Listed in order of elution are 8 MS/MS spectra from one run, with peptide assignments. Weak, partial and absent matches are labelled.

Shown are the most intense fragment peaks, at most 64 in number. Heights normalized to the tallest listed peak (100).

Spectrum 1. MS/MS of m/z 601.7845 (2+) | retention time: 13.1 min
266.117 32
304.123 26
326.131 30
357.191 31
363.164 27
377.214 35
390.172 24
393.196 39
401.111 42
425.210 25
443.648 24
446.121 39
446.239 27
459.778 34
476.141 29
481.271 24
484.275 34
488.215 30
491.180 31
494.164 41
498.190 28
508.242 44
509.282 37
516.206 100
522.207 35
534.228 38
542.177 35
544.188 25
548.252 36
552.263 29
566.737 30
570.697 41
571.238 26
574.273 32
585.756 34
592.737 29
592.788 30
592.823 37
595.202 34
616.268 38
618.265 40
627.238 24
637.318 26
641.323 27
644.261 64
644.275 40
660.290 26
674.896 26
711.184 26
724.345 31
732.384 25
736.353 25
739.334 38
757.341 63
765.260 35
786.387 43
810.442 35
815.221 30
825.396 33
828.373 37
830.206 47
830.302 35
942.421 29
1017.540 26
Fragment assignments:
446.239  y4
516.206  b4
644.261  b5 +Q
757.341  b6 +L
828.373  b7 +A
942.421  b8 +N
498.190  b4-H2O
627.238  b5-NH3
739.334  b6-H2O
616.268  a5
592.788  precursor-H2O²⁺
Leading candidate: QE(-h2o)FEQLANNK, probability 0.40; else QEFE(-h2o)QLANNK, probability 0.40

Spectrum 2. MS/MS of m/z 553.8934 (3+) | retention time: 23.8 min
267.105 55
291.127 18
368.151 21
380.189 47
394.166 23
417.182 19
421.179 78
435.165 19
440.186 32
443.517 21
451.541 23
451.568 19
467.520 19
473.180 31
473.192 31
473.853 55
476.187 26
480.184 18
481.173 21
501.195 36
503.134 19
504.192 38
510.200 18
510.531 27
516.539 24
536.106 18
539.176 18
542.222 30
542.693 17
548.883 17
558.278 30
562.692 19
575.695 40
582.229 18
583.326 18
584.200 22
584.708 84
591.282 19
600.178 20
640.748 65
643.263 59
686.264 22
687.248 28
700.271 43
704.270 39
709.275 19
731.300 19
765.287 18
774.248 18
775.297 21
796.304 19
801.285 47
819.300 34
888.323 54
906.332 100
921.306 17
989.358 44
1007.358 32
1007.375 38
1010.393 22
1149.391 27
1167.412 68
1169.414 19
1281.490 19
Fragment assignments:
421.179  y3 +MDR
704.270  y5 +N(-nh3)W
819.300  y6 +D
906.332  y7 +S
1007.375  y8 +T
504.192  y8²⁺
1167.412  y9 +C(cam)
584.200  y9²⁺
640.748  y10²⁺ +I
709.275  y11²⁺ +H
380.189  b3 +IEH
686.264  y5-H2O
687.248  y5-NH3
801.285  y6-H2O
888.323  y7-H2O
989.358  y8-H2O
1149.391  y9-H2O
575.695  y9-NH3²⁺
700.271  y11-H2O²⁺
765.287  y12-NH3²⁺
267.105  int(EH)
Leading candidate: IEHIC(cam)TSDN(-nh3)WMDR, probability 0.75

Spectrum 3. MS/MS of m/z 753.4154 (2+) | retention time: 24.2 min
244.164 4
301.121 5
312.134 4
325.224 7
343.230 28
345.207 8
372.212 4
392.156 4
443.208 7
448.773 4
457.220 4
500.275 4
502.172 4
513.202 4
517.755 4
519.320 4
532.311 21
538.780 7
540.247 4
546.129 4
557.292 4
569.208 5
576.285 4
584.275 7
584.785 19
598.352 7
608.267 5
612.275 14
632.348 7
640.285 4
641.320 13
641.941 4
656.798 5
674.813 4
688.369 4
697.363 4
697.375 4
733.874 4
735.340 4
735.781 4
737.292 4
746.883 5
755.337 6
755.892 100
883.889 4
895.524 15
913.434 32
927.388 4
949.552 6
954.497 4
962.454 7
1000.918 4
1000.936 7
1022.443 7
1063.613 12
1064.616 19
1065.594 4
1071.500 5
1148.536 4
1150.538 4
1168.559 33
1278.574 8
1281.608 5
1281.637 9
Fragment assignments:
500.275  y4
895.524  y8
1063.613  y10 +PA
532.311  y10²⁺
632.348  y12²⁺ +EA
443.208  b4
Leading candidate: IEEAPAPGIKPEVR, probability 0.50

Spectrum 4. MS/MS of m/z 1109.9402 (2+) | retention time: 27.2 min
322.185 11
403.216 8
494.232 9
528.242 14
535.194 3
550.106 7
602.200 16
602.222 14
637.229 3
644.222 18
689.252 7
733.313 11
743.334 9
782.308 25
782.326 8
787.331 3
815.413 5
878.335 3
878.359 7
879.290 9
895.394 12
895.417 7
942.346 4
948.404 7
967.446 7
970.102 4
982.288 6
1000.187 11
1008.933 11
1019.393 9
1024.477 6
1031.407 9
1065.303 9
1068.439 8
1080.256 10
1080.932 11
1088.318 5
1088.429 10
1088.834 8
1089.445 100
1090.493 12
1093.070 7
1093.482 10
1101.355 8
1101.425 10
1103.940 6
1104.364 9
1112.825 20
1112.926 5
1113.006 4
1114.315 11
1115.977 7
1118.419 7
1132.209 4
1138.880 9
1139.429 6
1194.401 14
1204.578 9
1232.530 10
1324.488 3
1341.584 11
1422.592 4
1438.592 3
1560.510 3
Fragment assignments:
322.185  y2 +FR
494.232  y4 +GD
782.326  y6 +QC(cam)
895.417  y7 +I
1341.584  y12
878.359  b7
1139.429  b9 +C(cam)T
1324.488  b12 +GGA
637.229  y5-NH3
602.222  b5-NH3
1101.425  precursor-NH3²⁺
Leading candidate: GC(cam)TEK(carb)C(cam)VC(cam)TGGAIQC(cam)GDFR, probability 0.35

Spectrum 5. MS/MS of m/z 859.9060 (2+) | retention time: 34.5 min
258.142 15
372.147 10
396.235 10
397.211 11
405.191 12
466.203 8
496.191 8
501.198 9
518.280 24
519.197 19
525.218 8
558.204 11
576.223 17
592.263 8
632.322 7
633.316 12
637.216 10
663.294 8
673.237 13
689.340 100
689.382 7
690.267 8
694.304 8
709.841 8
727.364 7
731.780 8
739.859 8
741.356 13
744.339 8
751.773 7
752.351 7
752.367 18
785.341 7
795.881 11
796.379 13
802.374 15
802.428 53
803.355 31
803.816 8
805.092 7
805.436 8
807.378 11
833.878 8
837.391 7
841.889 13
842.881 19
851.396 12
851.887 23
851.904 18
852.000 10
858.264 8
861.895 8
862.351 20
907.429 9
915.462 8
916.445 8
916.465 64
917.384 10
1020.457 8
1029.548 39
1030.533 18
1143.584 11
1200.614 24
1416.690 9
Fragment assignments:
405.191  y3 +EEK
518.280  y4 +L
632.322  y5 +N
689.340  y6 +G
802.428  y7 +L
916.465  y8 +N
1029.548  y9 +L
1143.584  y10 +N
1200.614  y11 +G
1416.690  y13 +SE
752.367  y14²⁺ +S
795.881  y15²⁺ +S
519.197  b6
576.223  b7 +G
690.267  b8 +N
803.355  b9 +L
917.384  b10 +N
258.142  y2-H2O
372.147  b5-H2O
501.198  b6-H2O
558.204  b7-H2O
673.237  b8-NH3
785.341  b9-H2O
851.396  precursor-NH3²⁺
796.379  y15²⁺ isotope
851.904  precursor-NH3²⁺ isotope
Leading candidate: AGSSSEGNLNLGNLEEK, probability 0.99

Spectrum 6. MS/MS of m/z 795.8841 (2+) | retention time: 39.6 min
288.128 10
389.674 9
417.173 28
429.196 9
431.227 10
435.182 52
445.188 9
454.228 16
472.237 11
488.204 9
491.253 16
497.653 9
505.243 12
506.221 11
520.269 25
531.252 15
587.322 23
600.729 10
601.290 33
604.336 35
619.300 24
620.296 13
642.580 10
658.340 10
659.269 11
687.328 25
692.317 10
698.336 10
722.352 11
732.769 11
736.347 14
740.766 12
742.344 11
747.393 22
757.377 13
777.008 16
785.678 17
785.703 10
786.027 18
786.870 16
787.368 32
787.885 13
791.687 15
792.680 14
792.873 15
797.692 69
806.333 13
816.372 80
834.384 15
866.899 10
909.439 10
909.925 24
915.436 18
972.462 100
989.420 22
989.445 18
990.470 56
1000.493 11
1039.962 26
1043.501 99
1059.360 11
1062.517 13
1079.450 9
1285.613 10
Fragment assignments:
491.253  y5
604.336  y6 +L
816.372  y8 +DD(-h2o)
915.436  y9 +V
972.462  y10 +G
1043.501  y11 +A
1285.613  y13 +EI
722.352  y15²⁺ +AS
435.182  b4
619.300  b6 +IA
288.128  b3-H2O
417.173  b4-H2O
601.290  b6-H2O
757.377  b8-H2O
786.870  precursor-H2O²⁺
787.368  precursor-NH3²⁺
Leading candidate: FASEIAGVDD(-h2o)LGTTGR, probability 0.45; else FASEIAGVD(-h2o)DLGTTGR, probability 0.45

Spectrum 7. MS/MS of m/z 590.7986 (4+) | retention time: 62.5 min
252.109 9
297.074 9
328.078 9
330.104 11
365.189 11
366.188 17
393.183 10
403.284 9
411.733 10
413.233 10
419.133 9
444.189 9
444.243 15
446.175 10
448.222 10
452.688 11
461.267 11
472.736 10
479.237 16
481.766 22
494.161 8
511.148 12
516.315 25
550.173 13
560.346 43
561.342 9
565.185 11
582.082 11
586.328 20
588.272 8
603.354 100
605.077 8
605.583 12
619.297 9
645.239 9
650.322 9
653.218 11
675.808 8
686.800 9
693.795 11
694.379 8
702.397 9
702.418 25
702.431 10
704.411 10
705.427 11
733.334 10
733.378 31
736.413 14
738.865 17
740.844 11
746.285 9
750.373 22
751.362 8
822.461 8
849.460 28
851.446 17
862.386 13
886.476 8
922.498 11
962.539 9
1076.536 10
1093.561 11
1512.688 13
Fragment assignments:
603.354  y5
702.431  y6 +V
365.189  b3 +NLH
479.237  b4 +N
849.460  b8
962.539  b9 +L
481.766  b9²⁺
1093.561  b10 +M
586.328  y5-NH3
1076.536  b10-NH3
Leading candidate: NLHNITGVLMTDSDFVSAVK(carb)R, probability 0.40

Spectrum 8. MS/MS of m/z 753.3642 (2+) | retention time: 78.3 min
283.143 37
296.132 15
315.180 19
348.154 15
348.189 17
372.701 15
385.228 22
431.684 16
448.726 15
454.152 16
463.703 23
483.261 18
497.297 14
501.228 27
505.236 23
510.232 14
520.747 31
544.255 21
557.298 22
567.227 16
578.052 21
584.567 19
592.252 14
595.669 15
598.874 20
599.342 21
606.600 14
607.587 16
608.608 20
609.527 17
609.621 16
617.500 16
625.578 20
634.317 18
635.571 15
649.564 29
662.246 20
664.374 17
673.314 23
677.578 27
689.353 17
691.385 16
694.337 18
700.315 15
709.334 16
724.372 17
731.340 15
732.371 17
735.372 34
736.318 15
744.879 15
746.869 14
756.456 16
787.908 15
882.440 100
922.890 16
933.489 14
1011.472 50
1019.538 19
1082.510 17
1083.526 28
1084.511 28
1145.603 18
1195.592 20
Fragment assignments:
735.372  y6
882.440  y7 +F
1011.472  y8 +E
1082.510  y9 +A
1195.592  y10 +L
283.143  a2
Leading candidate: FYLAEFFVNEAR, probability 0.90

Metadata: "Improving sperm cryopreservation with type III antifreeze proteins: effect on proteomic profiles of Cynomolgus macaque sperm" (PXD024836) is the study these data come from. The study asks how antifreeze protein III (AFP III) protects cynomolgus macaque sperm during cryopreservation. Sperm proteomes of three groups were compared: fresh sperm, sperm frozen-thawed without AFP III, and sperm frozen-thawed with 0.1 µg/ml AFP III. Experimental condition: organism: Macaca fascicularis; material: sperm. The peptides come from proteins digested with trypsin. Spectra from timsTOF Pro.